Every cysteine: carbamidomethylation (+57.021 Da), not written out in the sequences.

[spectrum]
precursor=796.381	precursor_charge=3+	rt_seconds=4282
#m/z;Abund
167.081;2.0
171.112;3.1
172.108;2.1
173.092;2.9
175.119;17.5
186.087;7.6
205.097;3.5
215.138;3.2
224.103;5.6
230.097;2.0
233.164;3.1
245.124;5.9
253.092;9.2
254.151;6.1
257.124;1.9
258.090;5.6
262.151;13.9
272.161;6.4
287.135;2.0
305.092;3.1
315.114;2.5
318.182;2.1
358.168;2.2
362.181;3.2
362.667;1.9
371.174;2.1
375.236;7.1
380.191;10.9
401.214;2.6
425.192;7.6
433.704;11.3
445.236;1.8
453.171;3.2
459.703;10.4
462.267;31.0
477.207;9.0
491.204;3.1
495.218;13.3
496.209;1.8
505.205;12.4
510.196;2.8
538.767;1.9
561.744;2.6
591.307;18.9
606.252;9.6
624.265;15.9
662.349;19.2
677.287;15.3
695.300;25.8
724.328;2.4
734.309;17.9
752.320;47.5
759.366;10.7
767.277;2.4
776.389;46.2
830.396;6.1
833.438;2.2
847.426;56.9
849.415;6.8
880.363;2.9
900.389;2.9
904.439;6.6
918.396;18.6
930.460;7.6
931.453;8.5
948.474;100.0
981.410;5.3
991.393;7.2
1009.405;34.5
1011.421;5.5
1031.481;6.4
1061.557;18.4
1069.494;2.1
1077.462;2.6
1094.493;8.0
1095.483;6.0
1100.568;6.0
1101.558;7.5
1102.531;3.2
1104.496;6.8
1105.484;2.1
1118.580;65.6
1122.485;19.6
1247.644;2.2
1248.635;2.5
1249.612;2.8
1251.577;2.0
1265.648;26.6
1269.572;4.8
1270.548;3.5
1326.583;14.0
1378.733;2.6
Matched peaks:
175.119,y1 +R
776.389,y7
847.426,y8 +A
948.474,y9 +T
1061.557,y10 +I
1118.580,y11 +G
1265.648,y12 +F
1378.733,y13 +L
380.191,b3 +ELH
495.218,b4 +D
624.265,b5 +E
695.300,b6 +A
752.320,b7 +G
425.192,b8^2 +P
1009.405,b9 +C
505.205,b9^2
1122.485,b10 +L
561.744,b10^2
1326.583,b12 +FG
759.366,y7-17
830.396,y8-17
930.460,y9-18
931.453,y9-17
1100.568,y11-18
1101.558,y11-17
1247.644,y12-18
362.181,b3-18
477.207,b4-18
606.252,b5-18
677.287,b6-18
734.309,b7-18
991.393,b9-18
215.138,a2
724.328,a7
981.410,a9
1094.493,a10
171.112,internal GI
173.092,internal TA
205.097,internal FG
230.097,internal PC-28
253.092,internal HD
254.151,internal GIT-18
258.090,internal PC
272.161,internal GIT
315.114,internal GPC
318.182,internal LFG
371.174,internal PCL
453.171,internal HDEA
Candidate peptides:
1. ELHDEAGPCLFGITASAESINR [99%]
PTMs: only the fixed ones
Intensity explained: 74%
Bonds covered: 14 of 21
Measured neutral mass: 2386.121 Da

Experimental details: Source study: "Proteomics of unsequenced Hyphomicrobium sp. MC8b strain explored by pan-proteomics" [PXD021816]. Biological source: Hyphomicrobium sp. MC8b. Protease: trypsin. Mass spectrometer: Q Exactive HF.